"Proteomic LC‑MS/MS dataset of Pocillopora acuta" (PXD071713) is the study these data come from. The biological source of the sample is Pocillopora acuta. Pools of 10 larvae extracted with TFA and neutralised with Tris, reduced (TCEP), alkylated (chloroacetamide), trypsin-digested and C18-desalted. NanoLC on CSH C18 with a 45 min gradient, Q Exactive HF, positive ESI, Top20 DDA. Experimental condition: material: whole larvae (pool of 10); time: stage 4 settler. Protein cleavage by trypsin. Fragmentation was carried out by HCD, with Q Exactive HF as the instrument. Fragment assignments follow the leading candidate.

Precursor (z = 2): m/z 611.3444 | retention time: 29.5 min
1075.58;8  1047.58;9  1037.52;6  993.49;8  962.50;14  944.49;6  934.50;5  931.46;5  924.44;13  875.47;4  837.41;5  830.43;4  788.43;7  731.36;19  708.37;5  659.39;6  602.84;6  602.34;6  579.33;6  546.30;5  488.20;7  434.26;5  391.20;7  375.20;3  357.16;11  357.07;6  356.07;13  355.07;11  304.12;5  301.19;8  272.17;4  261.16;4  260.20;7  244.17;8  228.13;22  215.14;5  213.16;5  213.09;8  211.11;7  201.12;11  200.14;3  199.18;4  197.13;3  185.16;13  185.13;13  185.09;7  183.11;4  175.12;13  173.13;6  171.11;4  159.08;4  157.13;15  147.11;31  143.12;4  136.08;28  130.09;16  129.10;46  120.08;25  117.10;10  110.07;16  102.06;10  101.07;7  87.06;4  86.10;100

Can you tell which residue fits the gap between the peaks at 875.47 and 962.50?
The gap is 87.03, which matches serine (S), residue mass 87.03.

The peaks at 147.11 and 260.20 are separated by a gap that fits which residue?
Taking the difference yields 113.09, in agreement with leucine or isoleucine (L/I), residue mass 113.08.

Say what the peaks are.
86.10 = imm L/I, 102.06 = imm E, 120.08 = imm F, 129.10 = y1-H2O, 130.09 = y1-NH3, 147.11 = y1, 260.20 = y2, 434.26 = y4, 546.30 = b4, 602.34 = precursor-H2O++, 602.84 = precursor-NH3++, 659.39 = b5, 788.43 = b6, 875.47 = b7, 934.50 = a8, 944.49 = b8-H2O, 962.50 = b8, 1047.58 = a9, 1075.58 = b9

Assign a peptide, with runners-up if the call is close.
1. RIEFLESSLK | 99%
Probable second peptide in the scan: VQYVPC[+57.0215]VMPK/2 at m/z 610.81, with 228.13 = b2, 244.17 = y2, 375.20 = y3, 391.20 = b3, 731.36 = y6, 830.43 = y7, 993.49 = y8